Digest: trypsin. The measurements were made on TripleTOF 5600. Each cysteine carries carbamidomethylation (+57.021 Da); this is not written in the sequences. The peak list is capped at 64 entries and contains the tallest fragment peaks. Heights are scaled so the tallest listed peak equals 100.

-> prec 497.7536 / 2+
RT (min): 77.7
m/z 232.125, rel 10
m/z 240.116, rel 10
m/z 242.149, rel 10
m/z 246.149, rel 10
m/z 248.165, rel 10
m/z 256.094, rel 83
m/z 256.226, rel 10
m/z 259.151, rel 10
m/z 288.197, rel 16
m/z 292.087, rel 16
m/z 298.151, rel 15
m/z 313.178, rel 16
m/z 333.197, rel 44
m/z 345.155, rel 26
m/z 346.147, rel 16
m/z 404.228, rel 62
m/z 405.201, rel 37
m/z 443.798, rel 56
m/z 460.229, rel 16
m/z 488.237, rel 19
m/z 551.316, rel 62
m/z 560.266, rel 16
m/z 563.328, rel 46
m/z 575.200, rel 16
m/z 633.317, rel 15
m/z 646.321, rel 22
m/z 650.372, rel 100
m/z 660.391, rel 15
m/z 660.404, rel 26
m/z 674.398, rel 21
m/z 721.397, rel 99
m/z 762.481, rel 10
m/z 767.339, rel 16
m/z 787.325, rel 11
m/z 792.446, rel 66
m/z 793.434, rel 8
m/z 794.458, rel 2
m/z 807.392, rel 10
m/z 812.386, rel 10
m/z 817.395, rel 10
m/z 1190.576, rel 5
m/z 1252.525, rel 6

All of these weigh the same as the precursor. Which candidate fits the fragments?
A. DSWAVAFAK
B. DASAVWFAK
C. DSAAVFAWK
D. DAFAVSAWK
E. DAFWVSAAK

C fits best.

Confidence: 0.99
Peak annotations:
y2 333.197
y3 404.228
y5 650.372
y6 721.397
y7 792.446
b3-18 256.094